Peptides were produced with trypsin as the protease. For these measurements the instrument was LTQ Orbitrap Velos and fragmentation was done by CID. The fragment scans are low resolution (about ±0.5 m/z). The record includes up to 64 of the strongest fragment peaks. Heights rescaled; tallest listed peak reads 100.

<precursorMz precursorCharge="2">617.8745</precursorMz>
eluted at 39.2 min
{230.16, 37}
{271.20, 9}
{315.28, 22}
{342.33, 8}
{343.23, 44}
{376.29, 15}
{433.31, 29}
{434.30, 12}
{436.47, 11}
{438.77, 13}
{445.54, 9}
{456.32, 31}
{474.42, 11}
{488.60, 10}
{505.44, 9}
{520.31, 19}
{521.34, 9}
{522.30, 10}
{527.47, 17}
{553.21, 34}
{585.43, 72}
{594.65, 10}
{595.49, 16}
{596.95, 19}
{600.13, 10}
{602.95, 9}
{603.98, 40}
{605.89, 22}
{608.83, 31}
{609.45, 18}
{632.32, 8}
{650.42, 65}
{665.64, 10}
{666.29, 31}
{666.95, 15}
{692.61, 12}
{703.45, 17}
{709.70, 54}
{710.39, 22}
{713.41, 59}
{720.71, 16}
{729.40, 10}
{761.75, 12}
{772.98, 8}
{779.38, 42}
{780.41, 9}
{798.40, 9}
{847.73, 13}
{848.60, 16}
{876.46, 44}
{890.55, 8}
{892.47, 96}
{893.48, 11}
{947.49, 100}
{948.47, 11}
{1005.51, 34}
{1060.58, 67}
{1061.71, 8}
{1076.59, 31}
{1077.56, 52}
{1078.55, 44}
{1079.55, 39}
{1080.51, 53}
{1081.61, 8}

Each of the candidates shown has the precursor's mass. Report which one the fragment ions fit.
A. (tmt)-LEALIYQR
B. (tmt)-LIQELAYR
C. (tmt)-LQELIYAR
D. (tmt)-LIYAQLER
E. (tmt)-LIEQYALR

E ((tmt)-LIEQYALR).

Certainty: 99%
Ions assigned: y4 (522.30), y5 +Q (650.42), y6 +E (779.38), y7 +I (892.47), b1 +(tmt)-L (343.23), b2 +I (456.32), b3 +E (585.43), b4 +Q (713.41), b5 +Y (876.46), b6 +A (947.49), b7 +L (1060.58), y2-NH3 (271.20), a1 (315.28), parent-H2O++ (608.83), y6 13C (780.41), y7 13C (893.48), b6 13C (948.47), b7 13C (1061.71)